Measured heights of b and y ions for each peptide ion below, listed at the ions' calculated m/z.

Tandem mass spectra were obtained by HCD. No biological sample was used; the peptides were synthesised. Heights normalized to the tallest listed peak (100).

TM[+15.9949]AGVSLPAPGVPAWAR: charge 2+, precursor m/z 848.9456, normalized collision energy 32
175.1190:4 <y1>
246.1561:2 <y2>
249.0903:15 <b2>
320.1275:7 <b3>
377.1489:13 <b4>
427.2376:2 <y8++>
432.2354:2 <y3>
476.2173:7 <b5>
511.2825:1 <y10++>
563.2494:3 <b6>
567.8246:1 <y11++>
600.3253:19 <y5>
676.3334:3 <b7>
699.3937:1 <y6>
756.4152:1 <y7>
798.4218:1 <y16++>
844.4233:1 <b9>
853.4679:18 <y8>
924.5050:4 <y9>
1021.5578:100 <y10>
1134.6418:9 <y11>
1221.6738:24 <y12>
1320.7423:2 <y13>
1377.7638:2 <y14>
1448.8009:5 <y15>

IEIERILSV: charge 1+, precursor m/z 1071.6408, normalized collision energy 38
205.1183:3 <y2>
243.1339:100 <b2>
356.2180:22 <b3>
485.2606:10 <b4>
587.3875:19 <y5>
641.3617:38 <b5>
754.4457:7 <b6>
829.5142:18 <y7>
867.5298:9 <b7>
954.5618:7 <b8>

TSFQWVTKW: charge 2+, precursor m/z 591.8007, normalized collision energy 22
189.0870:42 <b2>
205.0972:100 <y1>
333.1921:45 <y2>
336.1554:10 <b3>
424.2267:6 <y6++>
434.2398:53 <y3>
464.2140:28 <b4>
489.7558:15 <b8++>
497.7609:52 <y7++>
533.3082:41 <y4>
541.2769:6 <y8++>
650.2933:28 <b5>
719.3875:77 <y5>
749.3617:54 <b6>
847.4461:42 <y6>
850.4094:35 <b7>
978.5043:53 <b8>
994.5145:63 <y7>
1081.5465:10 <y8>

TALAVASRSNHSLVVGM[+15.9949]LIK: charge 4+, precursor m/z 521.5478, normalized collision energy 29
147.1128:41 <y1>
173.0921:86 <b2>
187.1441:5 <y3++>
260.1969:10 <y2>
286.1761:7 <b3>
521.9583:26 <b16+++>
543.3031:5 <y15+++>
570.9700:9 <b17+++>
576.3259:17 <y16+++>
577.3378:28 <y5>
598.3126:12 <b12++>
600.0049:35 <y17+++>
637.6996:100 <y18+++>
646.3594:7 <b19+++>
654.8546:6 <b13++>
661.3787:21 <y19+++>
676.4062:39 <y6>
775.4746:33 <y7>
778.9325:6 <y14++>
782.4337:16 <b16++>
814.4510:34 <y15++>
857.4839:6 <b9>
863.9853:23 <y16++>
888.5587:24 <y8>
899.5038:17 <y17++>
975.5907:15 <y9>